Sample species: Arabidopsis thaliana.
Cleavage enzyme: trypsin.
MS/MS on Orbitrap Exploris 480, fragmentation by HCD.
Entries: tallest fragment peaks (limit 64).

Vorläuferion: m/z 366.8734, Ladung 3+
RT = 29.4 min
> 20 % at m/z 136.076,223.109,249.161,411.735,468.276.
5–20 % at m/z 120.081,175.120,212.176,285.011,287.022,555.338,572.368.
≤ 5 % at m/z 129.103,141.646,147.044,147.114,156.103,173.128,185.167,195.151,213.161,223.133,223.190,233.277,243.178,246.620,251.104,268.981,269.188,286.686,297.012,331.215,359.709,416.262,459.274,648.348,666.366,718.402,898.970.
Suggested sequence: YISYGALRR (99%)
Mods: none; Calculated monoisotopic mass: 1097.5982 Da; Precursor error: +0.2 ppm; Matched intensity: 77%; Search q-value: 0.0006; Observed mass: 1097.598 Da; Stretches of unproven order: S3-Y4, G5-R8
Peak assignments:
175.120,y1 +R
572.368,y5
286.686,y5++
411.735,y7++ +SY
468.276,y8++ +I
555.338,y5-NH3
718.402,y6-NH3
359.709,y6-NH3++
459.274,y8-H2O++
249.161,a2
223.109,int. SY-CO
251.104,int. SY
136.076,Y immonium